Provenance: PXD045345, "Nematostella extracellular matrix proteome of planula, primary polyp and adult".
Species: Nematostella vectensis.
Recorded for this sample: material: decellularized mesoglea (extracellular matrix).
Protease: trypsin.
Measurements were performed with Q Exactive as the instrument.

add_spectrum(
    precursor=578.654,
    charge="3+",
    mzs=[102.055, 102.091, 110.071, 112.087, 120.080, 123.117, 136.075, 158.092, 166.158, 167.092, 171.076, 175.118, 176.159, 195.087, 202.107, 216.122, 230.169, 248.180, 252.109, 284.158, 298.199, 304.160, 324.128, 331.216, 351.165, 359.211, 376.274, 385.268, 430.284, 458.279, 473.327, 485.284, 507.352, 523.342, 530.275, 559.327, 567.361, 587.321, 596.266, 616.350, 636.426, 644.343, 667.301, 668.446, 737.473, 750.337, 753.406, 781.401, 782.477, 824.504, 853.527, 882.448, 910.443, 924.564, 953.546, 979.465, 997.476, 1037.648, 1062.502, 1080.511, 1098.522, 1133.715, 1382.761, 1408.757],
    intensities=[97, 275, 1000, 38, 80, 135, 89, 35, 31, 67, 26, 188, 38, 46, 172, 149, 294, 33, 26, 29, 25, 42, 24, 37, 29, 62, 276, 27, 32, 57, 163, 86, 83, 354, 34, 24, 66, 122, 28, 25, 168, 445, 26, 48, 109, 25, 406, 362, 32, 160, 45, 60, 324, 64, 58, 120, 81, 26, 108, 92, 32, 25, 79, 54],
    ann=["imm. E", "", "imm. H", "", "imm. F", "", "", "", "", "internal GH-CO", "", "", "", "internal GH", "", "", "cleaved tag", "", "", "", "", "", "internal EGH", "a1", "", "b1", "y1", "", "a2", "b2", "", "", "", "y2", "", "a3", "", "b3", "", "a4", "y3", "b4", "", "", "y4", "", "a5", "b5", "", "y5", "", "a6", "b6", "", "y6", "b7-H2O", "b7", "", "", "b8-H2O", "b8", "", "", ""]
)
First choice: [TMT6plex]-EVEGHESTLFK[TMT6plex]
Est. probability: 99%
Elemental formula: C72[13C]8H126N16[15N]2O24 | Cleavages seen: 10 of 10 | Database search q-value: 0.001 | Taxon: Nematostella vectensis | Precursor neutral mass: 1732.940 Da